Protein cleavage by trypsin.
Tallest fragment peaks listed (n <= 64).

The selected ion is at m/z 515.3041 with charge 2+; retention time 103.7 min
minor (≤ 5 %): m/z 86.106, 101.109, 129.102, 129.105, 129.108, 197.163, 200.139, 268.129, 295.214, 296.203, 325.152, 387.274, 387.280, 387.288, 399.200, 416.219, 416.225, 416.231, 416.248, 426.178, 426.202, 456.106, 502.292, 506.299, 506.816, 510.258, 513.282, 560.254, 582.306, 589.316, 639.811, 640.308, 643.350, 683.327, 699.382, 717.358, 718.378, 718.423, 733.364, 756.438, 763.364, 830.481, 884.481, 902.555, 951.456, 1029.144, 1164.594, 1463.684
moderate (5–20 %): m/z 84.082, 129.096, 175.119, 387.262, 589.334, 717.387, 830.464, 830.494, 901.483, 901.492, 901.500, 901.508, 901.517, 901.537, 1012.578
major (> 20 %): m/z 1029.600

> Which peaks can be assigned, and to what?
  84.082 immonium K-NH3
  101.109 a1
  175.119 y1
  200.139 b2
  295.214 b3-H2O
  296.203 b3-NH3
  387.274 y3
  502.292 y4
  506.299 precursor-H2O++
  589.334 y5
  643.350 b6
  699.382 y6-H2O
  717.387 y6
  756.438 b7
  830.481 y7
  884.481 y8-NH3
  901.508 y8
  1029.600 precursor

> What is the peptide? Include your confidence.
{"KAIQSDIVR": "99%"}

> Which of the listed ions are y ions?
y1, y3, y4, y5, y6, y7 and y8.

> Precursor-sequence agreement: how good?
Calculated m/z: 515.3062; error: -4.1 ppm.

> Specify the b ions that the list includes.
b2, b6 and b7.